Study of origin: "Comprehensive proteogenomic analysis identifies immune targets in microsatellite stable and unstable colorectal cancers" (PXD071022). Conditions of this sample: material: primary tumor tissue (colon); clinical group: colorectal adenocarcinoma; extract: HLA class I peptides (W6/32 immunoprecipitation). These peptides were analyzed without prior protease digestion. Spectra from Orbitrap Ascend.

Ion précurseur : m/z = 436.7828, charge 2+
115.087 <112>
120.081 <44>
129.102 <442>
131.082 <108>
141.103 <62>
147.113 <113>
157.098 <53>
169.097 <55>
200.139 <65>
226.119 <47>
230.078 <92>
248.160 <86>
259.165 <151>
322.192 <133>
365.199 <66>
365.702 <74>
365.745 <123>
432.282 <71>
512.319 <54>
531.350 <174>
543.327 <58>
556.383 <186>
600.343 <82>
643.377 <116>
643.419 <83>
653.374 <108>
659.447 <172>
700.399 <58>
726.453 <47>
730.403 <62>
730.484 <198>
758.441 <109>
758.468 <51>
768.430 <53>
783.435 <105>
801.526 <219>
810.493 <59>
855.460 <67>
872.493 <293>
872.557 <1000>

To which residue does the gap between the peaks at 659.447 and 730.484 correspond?
The difference is 71.037, which corresponds to alanine (A), residue mass 71.037.

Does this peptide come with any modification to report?
Nope.

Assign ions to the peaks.
115.09 [a2]; 129.10 [y1-H2O]; 147.11 [y1]; 248.16 [y2]; 365.75 [y7 2+]; 432.28 [y4]; 512.32 [b6]; 531.35 [y5]; 659.45 [y6]; 726.45 [b8]; 730.48 [y7]; 801.53 [y8]; 872.56 [p]

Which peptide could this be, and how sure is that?
1. AAAKVALTK, firm

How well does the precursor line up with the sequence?
The m/z calculates to 436.7818, so the error is +2.2 ppm.

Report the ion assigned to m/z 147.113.
The signal at m/z 147.113 is annotated y1: the last residue (K), charge 1+.

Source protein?
Electrogenic aspartate/glutamate antiporter SLC25A13, mitochondrial (SLC25A13, Q9UJS0), residues 2 to 10.

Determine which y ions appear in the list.
y1, y2, y4, y5, y6, y7 and y8.